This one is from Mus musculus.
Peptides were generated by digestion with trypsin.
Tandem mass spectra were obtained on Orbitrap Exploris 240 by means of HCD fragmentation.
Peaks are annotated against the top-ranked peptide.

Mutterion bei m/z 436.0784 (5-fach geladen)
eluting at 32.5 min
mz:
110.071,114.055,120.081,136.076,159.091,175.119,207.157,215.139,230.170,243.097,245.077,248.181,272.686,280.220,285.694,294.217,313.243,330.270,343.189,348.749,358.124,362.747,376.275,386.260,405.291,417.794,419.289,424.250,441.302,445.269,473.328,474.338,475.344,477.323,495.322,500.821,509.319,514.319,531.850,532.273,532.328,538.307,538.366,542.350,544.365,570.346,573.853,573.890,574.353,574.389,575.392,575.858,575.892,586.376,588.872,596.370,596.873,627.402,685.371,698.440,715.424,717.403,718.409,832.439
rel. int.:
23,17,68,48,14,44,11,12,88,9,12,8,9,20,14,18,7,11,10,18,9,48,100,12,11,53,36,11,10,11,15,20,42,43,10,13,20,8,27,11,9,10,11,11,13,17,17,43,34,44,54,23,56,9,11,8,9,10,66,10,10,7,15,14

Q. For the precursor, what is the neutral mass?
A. 2175.356 Da, obtained as 5 × (m/z − 1.00728).

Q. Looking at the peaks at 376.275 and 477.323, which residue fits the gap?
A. The spacing of 101.048 matches threonine (T), whose residue mass is 101.048.

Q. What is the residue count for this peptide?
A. Residue count: 10.

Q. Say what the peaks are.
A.
  376.275 y1
  477.323 y2
  532.328 y5++
  588.872 y6++
  294.217 b1++
  362.747 b2++
  419.289 b3++
  500.821 b4++
  586.376 internal-IDK[TMT6plex]
  110.071 imm(H)
  136.076 imm(Y)
  230.170 tag ion

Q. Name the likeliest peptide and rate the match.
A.
1) [TMT6plex]-K[TMT6plex]HIYIDK[TMT6plex]NTK[TMT6plex] (99%)

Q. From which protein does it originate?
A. Succinate--CoA ligase [ADP/GDP-forming] subunit alpha, mitochondrial (Suclg1, Q9WUM5), residues 48 to 57.

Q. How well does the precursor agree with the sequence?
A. Calculated m/z: 436.0783; error: +0.2 ppm.

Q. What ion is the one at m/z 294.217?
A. Identity of m/z 294.217: b1++ - the first residue (K), charge 2+.

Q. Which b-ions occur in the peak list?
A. b1, b2, b3 and b4.